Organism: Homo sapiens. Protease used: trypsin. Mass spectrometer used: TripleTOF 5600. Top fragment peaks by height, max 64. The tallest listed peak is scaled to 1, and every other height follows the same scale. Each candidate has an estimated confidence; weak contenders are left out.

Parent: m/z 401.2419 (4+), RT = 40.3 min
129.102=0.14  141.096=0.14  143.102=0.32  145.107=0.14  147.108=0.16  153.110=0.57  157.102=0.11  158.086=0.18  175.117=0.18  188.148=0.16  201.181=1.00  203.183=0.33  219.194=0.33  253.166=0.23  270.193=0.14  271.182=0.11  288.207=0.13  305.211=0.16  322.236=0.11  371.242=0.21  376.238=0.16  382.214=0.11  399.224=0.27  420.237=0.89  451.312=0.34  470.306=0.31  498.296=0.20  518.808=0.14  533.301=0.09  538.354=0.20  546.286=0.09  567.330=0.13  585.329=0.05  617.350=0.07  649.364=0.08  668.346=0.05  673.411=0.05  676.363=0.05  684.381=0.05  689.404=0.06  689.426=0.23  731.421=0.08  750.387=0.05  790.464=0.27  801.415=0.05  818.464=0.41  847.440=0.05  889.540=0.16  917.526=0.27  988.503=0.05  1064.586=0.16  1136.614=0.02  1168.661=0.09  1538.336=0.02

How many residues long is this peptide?
It contains 8 residues.

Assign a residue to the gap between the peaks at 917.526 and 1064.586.
Delta = 147.060; match: phenylalanine (F) (residue mass 147.068).

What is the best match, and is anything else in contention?
[iTRAQ8plex]-DLREVFSK[iTRAQ8plex] (very high, 99%)

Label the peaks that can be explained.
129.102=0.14[unassigned]  141.096=0.14[unassigned]  143.102=0.32[unassigned]  145.107=0.14[unassigned]  147.108=0.16[unassigned]  153.110=0.57[unassigned]  157.102=0.11[unassigned]  158.086=0.18[unassigned]  175.117=0.18[unassigned]  188.148=0.16[unassigned]  201.181=1.00[unassigned]  203.183=0.33[unassigned]  219.194=0.33[unassigned]  253.166=0.23[unassigned]  270.193=0.14[unassigned]  271.182=0.11[unassigned]  288.207=0.13[unassigned]  305.211=0.16[cleaved tag]  322.236=0.11[unassigned]  371.242=0.21[unassigned]  376.238=0.16[unassigned]  382.214=0.11[unassigned]  399.224=0.27[unassigned]  420.237=0.89[b1]  451.312=0.34[y1]  470.306=0.31[unassigned]  498.296=0.20[unassigned]  518.808=0.14[unassigned]  533.301=0.09[unassigned]  538.354=0.20[y2]  546.286=0.09[unassigned]  567.330=0.13[unassigned]  585.329=0.05[unassigned]  617.350=0.07[unassigned]  649.364=0.08[unassigned]  668.346=0.05[unassigned]  673.411=0.05[unassigned]  676.363=0.05[unassigned]  684.381=0.05[unassigned]  689.404=0.06[unassigned]  689.426=0.23[b3]  731.421=0.08[unassigned]  750.387=0.05[unassigned]  790.464=0.27[a4]  801.415=0.05[unassigned]  818.464=0.41[b4]  847.440=0.05[unassigned]  889.540=0.16[a5]  917.526=0.27[b5]  988.503=0.05[unassigned]  1064.586=0.16[b6]  1136.614=0.02[unassigned]  1168.661=0.09[unassigned]  1538.336=0.02[unassigned]

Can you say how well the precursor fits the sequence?
Compared with the calculated m/z (401.2422), the error amounts to -0.8 ppm.